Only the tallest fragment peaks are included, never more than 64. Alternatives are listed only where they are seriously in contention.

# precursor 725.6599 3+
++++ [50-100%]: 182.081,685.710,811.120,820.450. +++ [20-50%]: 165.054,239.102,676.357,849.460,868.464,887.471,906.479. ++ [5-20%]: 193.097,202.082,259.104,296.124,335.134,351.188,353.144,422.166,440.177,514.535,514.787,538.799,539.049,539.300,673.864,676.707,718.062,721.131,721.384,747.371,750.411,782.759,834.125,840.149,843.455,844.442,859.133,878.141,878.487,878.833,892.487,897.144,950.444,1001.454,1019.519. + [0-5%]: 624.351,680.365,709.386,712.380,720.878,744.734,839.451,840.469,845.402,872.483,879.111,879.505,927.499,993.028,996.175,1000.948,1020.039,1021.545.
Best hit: SSTSYNRGDSTFESKSYKM
Confidence: 60%
Close rivals: something else (40%)
Measured neutral mass: 2173.958 Da
Assignments: 1001.454: y17^2 M+1, 950.444: y16^2, 1000.948: y17^2

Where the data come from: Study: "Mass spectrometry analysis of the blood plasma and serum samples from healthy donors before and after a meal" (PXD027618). Organism(s): Homo sapiens. Healthy donors gave serum before a meal and 3, 5, 7 and 9 h after a meal to follow how microbiota-derived (non-human) peptides in the bloodstream change over time after food intake. Serum peptidomes were searched against a combined human and human-microbiota protein database. Sample conditions: material: blood serum; clinical group: healthy; extract: endogenous peptides (below 10 kDa ultrafiltrate, C18 desalted). Keep in mind that nobody digested this sample with a protease before measuring it. Mass spectrometer: Q Exactive HF.